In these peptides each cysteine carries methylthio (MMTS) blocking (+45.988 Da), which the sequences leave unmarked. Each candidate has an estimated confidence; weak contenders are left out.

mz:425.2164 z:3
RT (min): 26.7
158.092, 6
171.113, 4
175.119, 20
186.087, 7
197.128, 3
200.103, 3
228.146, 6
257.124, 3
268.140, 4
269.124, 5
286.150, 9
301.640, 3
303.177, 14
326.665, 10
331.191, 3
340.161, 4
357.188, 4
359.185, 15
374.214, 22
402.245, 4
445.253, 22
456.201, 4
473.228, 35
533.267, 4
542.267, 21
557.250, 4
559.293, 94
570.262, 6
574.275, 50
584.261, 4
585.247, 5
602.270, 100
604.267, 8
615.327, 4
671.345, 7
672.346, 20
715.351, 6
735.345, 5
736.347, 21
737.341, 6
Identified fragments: b5 at 602.270, y5 at 559.293, a5 at 574.275, b4 at 473.228, y4 at 445.253, y3 at 374.214, y5-NH3 at 542.267, y1 at 175.119, b3 at 359.185, y2 at 303.177, y2-NH3 at 286.150, internal NA at 186.087, b2 at 228.146, b6 at 715.351, y1-NH3 at 158.092, b5-NH3 at 585.247, b5-H2O at 584.261, b4-NH3 at 456.201, y3-NH3 at 357.188, internal NAA at 257.124, a3 at 331.191, internal AQ at 200.103, b5^2 at 301.640
Proposed peptide: RAMNEINAAQR
P(correct): 0.99
PTMs: none; Matched intensity: 79%; Backbone bonds with an ion: 9 of 10; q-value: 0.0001; Precursor neutral mass: 1272.627 Da; Residues the ladder does not order: R1-A2

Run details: Organism(s): Marchantia polymorpha. The peptides result from digestion with trypsin. Mass spectrometer Orbitrap Exploris 480, fragmentation HCD.